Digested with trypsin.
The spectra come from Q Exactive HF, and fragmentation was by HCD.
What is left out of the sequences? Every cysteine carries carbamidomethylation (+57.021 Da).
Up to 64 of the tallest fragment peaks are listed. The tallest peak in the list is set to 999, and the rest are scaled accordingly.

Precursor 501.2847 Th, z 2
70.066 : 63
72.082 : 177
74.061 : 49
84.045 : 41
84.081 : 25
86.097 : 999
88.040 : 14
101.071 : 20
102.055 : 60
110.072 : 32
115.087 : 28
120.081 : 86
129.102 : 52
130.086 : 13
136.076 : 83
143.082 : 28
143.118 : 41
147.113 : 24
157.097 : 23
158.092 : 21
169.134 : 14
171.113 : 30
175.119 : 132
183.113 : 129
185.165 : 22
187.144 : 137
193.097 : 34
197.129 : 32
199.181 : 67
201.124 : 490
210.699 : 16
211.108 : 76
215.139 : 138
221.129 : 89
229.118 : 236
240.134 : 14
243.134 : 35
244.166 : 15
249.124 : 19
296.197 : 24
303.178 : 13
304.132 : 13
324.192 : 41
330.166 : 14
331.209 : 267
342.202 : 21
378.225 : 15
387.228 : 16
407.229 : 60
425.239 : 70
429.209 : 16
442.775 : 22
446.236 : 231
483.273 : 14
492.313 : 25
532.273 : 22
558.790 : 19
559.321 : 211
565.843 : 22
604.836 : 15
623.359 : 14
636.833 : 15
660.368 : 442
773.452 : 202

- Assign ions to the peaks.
  y1 +R	175.12
y3 +GV	331.21
y4 +D	446.24
y5 +I	559.32
y6 +T	660.37
y7 +I	773.45
y7 2+	387.23
b2 +EV	229.12
b3 +I	342.20
y1-NH3	158.09
y4-NH3	429.21
y7-H2O 2+	378.23
b2-H2O	211.11
b3-H2O	324.19
b4-H2O	425.24
a1	102.06
a2	201.12
internal-GV-CO	129.10
internal-GV	157.10
internal-IT-CO	187.14
internal-IT-H2O	197.13
internal-IT	215.14
internal-TID	330.17
immonium V	72.08
immonium T	74.06
immonium E-H2O	84.05
immonium L/I	86.10
immonium D	88.04

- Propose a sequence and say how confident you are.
  EVITIDGVR
Assignment confidence: 99%
Lower-ranked matches: none

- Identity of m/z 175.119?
  m/z 175.119 is labelled y1, which refers to the last residue (R), charge 1+.

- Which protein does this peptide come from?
  Phosphomannomutase (manB1, Q0KAM1), residues 400 to 408 (not unique: other genes encoding it, 1).